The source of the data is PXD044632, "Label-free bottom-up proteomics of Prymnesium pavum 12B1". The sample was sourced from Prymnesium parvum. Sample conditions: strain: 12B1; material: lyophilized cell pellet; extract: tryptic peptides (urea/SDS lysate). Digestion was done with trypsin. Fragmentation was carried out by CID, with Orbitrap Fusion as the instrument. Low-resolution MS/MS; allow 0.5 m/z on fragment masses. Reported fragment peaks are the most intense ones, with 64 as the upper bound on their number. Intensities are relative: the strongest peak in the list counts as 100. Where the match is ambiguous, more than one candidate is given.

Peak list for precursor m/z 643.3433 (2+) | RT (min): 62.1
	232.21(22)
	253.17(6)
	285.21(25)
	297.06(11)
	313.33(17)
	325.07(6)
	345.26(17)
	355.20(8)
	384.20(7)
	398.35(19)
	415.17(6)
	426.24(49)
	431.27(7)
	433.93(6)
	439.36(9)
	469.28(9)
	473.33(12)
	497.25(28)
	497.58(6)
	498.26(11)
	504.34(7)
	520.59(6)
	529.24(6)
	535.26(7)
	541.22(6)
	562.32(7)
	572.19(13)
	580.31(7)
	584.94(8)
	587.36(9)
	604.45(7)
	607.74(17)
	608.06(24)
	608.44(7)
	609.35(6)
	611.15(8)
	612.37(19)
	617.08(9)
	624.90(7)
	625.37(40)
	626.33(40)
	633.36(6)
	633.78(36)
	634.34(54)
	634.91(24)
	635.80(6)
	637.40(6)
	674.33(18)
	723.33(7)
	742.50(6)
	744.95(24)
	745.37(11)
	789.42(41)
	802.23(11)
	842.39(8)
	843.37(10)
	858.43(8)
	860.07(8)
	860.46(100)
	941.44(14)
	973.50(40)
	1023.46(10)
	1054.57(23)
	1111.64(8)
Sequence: AAGLLADSNQIGR, very strong
Precursor mass error: -5.1 ppm
Share of listed intensity explained: 55%
Bond coverage: 10 of 12
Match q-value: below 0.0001
Protein match: Nucleolar protein 16 (AB1Y20_008621, A0AB34IV17)
Assignments:
232.21,y2
345.26,y3
473.33,y4
587.36,y5
674.33,y6
789.42,y7
860.46,y8
973.50,y9
608.06,y12²⁺
313.33,b4
426.24,b5
497.25,b6
612.37,b7
941.44,b10
1054.57,b11
1111.64,b12
842.39,y8-H2O
843.37,y8-NH3
285.21,a4
398.35,a5
634.34,precursor-H2O²⁺